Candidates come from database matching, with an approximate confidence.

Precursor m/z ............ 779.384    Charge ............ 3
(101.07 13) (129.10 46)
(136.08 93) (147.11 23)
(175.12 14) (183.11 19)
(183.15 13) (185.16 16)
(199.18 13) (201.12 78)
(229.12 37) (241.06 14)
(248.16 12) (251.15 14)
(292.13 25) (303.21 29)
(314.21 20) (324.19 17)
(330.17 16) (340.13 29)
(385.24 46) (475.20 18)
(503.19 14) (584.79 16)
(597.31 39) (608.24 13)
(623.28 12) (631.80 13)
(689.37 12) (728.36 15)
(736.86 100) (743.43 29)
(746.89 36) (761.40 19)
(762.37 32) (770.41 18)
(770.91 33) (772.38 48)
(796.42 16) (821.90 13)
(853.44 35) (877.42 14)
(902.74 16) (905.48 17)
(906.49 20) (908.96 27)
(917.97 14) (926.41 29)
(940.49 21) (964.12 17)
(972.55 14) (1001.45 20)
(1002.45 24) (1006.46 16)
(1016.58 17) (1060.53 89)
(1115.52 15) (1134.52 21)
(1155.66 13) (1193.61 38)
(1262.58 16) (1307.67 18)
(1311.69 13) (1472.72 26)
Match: C[Pyro-carbamidomethyl]PVYQNVDALPHTDPEEIKK
Confidence in the match: medium, 75%
Observed mass: 2335.130 Da
Ions assigned: 101.07 is imm Q, 129.10 is y1-H2O, 136.08 is imm Y, 147.11 is y1, 241.06 is b2, 340.13 is b3, 475.20 is a4, 503.19 is b4, 597.31 is y10²⁺, 689.37 is y12²⁺, 743.43 is y6, 746.89 is y13²⁺, 796.42 is y14²⁺, 853.44 is y15²⁺, 908.96 is y16-NH3²⁺, 1193.61 is y10

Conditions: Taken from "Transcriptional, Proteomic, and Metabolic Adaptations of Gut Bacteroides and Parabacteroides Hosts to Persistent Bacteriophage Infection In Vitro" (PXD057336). Proteins were cut into peptides with trypsin. Instrument: Orbitrap Exploris 480 (fragmentation by HCD).